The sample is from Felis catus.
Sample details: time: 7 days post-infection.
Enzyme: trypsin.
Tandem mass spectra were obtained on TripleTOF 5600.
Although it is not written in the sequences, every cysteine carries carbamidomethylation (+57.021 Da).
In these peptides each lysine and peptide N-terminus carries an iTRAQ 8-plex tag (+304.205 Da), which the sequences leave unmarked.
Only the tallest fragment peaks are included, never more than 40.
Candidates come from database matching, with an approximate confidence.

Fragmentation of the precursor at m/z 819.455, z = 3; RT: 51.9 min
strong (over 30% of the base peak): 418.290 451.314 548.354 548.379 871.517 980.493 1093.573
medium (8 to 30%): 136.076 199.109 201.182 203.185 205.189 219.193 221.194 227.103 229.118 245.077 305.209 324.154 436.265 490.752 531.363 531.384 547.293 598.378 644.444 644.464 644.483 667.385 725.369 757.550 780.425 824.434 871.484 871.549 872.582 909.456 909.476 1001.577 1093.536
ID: ILLLDEATSALDTESEK
Reliability: high
Modifications: only the fixed ones
Formula: C93[13C]14H182N24[15N]2O38
Intensity explained: 20%
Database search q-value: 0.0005
Measured neutral mass: 2455.343 Da
Order not shown by the fragments: E6-E14, S15-E16
Peak annotations: y1 = 451.314, y3 = 667.385, b1 = 418.290, b2 = 531.384, b3 = 644.464, b4 = 757.550, b5 = 872.582